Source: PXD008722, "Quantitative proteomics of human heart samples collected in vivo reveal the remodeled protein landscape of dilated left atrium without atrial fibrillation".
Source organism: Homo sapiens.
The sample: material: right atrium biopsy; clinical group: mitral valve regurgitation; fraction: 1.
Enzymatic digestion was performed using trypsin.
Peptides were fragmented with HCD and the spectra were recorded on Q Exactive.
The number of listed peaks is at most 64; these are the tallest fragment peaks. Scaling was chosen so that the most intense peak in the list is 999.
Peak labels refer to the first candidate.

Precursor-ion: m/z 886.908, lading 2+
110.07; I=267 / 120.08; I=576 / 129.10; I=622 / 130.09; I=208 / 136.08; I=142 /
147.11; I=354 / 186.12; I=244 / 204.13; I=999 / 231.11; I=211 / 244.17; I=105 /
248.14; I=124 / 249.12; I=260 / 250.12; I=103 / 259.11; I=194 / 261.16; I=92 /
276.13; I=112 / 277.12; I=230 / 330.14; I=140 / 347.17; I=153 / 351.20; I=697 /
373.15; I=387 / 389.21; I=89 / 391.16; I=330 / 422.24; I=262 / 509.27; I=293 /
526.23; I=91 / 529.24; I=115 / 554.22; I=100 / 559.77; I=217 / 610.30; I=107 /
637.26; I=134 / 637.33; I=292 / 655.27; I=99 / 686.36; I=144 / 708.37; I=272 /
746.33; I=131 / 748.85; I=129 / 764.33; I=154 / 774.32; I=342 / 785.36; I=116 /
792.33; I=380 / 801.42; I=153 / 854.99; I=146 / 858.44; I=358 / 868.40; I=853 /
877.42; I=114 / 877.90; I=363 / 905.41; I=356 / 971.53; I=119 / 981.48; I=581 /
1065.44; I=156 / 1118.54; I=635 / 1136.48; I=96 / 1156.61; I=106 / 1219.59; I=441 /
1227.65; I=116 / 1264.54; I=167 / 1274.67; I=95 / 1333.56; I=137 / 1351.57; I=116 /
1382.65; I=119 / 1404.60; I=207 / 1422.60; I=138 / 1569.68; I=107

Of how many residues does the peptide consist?
Length: 16 residues.

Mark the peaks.
y1 +K 147.11 | y2 +G 204.13 | y3 +F 351.20 | y4 +A 422.24 | y5 +S 509.27 | y7 +GA 637.33 | y8 +A 708.37 | y9 +C(cam) 868.40 | y10 +I 981.48 | y11 +H 1118.54 | y11^2 559.77 | y12 +T 1219.59 | y12^2 610.30 | y13 +Y 1382.65 | y14^2 +N 748.85 | b2 +Q(deam)F 277.12 | b3 +N 391.16 | b4 +Y 554.22 | b5 +T 655.27 | b6 +H 792.33 | b7 +I 905.41 | b8 +C(cam) 1065.44 | b9 +A 1136.48 | b11 +GA 1264.54 | b12 +S 1351.57 | b13 +A 1422.60 | b14 +F 1569.68 | y1-H2O 129.10 | y1-NH3 130.09 | y2-H2O 186.12 | b2-H2O 259.11 | b3-H2O 373.15 | b5-H2O 637.26 | b6-H2O 774.32 | b12-H2O 1333.56 | b13-H2O 1404.60 | a2 249.12 | a4 526.23 | a6 764.33 | a7 877.42 | prec-H2O^2 877.90 | internal AFG 276.13 | H immonium 110.07 | F immonium 120.08 | Y immonium 136.08

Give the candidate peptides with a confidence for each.
Q(deam)FNYTHIC(cam)AGASAFGK
Est. probability: 99%
Other candidates: none

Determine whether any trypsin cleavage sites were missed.
No, none.

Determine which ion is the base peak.
m/z 204.13 is labelled y2, which refers to the last 2 residues (GK), charge 1+.

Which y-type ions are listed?
y1, y2, y3, y4, y5, y7, y8, y9, y10, y11, y12, y13 and y14.